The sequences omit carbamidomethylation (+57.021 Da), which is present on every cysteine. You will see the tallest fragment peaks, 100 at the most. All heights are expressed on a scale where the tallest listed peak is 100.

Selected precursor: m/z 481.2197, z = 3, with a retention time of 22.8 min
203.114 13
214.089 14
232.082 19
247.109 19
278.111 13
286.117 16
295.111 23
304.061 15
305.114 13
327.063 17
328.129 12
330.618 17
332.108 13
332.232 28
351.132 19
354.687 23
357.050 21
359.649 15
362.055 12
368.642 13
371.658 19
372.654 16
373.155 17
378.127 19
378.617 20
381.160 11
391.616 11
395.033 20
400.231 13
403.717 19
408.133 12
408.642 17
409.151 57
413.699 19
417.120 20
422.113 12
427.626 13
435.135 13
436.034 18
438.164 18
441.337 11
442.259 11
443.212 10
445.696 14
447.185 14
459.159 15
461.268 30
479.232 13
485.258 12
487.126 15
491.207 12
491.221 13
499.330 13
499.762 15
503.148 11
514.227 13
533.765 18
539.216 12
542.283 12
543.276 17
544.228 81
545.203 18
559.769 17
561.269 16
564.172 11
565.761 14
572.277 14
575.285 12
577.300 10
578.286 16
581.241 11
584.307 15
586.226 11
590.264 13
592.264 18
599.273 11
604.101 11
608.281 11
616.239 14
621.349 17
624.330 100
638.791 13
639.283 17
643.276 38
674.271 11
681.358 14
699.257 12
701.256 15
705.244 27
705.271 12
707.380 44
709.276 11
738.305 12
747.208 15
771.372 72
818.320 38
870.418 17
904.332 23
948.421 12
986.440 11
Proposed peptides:
#1 FM(ox)NYVM(ox)YEGKK	0.99
Monoisotopic mass: 1440.6418 Da
Error: -3.1 ppm
Bonds covered: 6 of 10
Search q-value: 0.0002
Species: Caulobacter vibrioides
Fragment matches: {"624.330": "y5", "771.372": "y6", "409.151": "b3", "818.320": "b6", "461.268": "y4", "332.232": "y3", "295.111": "b2", "639.283": "y10-NH3(2+)", "565.761": "y9-NH3(2+)", "638.791": "y10-H2O(2+)", "539.216": "internal VM(ox)YE", "381.160": "a3"}

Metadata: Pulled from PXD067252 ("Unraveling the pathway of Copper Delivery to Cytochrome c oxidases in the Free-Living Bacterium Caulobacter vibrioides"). Material from Caulobacter vibrioides NA1000 was analysed. Conditions of this sample: strain: NA1000; material: whole cells. Proteins were proteolysed with trypsin. MS used: timsTOF Pro.